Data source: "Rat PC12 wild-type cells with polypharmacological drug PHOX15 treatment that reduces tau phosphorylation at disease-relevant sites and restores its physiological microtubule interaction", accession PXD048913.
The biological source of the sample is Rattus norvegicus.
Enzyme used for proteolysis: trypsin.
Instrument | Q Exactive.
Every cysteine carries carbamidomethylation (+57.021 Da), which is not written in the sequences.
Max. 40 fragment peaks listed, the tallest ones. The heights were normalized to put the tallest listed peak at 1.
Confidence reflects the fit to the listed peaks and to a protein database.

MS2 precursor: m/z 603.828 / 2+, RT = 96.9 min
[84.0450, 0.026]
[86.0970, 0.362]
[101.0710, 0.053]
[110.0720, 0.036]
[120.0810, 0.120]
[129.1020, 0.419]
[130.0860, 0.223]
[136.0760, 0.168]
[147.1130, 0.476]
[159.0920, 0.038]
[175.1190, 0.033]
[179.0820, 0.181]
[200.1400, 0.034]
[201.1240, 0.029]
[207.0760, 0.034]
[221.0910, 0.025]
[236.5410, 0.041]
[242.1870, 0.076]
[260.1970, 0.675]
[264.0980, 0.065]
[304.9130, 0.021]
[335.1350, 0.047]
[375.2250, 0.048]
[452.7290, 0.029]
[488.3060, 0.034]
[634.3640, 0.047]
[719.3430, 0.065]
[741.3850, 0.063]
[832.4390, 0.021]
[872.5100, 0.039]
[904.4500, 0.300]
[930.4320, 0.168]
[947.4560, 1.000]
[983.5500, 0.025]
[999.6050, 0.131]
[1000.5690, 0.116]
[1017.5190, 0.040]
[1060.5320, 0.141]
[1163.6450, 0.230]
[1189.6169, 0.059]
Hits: {"(+43.01)-YGAIRDIDLK": "90%"}
Formula: C53H87N15O17; Theoretical neutral mass: 1205.6404 Da; Source protein: Serine/arginine-rich splicing factor 1 (Srsf1, A0A8I6GMR8); Protein positions: 39-48; Organism: Rattus norvegicus; Observed mass: 1205.641 Da; Order not shown by the fragments: I4-D6
Ion assignments:
147.1130 y1
260.1970 y2
375.2250 y3
488.3060 y4
872.5100 y7
1000.5690 y9
207.0760 b1
264.0980 b2
335.1350 b3
719.3430 b6
832.4390 b7
947.4560 b8
1060.5320 b9
129.1020 y1-H2O
130.0860 y1-NH3
242.1870 y2-H2O
983.5500 y9-NH3
930.4320 b8-NH3
179.0820 a1
86.0970 immonium L/I
136.0760 immonium Y